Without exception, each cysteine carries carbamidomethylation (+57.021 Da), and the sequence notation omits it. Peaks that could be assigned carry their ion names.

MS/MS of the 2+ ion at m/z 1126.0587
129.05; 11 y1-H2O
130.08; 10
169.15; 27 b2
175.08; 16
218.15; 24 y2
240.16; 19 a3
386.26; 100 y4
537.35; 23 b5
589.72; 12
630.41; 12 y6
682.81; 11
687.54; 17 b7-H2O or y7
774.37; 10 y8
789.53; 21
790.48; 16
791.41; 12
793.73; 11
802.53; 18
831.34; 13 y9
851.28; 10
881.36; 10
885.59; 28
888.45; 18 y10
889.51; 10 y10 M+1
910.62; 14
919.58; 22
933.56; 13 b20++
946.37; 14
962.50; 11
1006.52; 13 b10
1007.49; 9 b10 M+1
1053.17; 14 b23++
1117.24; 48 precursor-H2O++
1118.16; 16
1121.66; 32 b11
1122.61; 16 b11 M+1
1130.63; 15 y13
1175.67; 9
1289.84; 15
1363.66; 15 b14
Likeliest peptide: PAVLRPAGEDDGANGGSGPFPAAK (high, 99%)
Formula: C97H151N29O33; Precursor error: -0.0 ppm; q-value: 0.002; Organism: Mycolicibacterium smegmatis; Precursor neutral mass: 2250.103 Da; Order taken from the database: P1-A2, V3-R5, P6-D10, G12-N14, S17-G18, P19-F20, P21-A22

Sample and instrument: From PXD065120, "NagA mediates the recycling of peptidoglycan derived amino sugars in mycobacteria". Taxonomy: Mycolicibacterium smegmatis. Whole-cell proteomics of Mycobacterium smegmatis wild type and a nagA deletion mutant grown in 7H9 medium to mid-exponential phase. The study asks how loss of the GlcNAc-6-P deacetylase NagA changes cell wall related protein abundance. Conditions of this sample: material: whole cells; medium: Middlebrook 7H9; time: mid-exponential phase (OD600 0.8); genotype: wild type. Protease used: trypsin. Instrument of acquisition: Orbitrap Fusion. The fragment scans are low resolution (about ±0.5 m/z).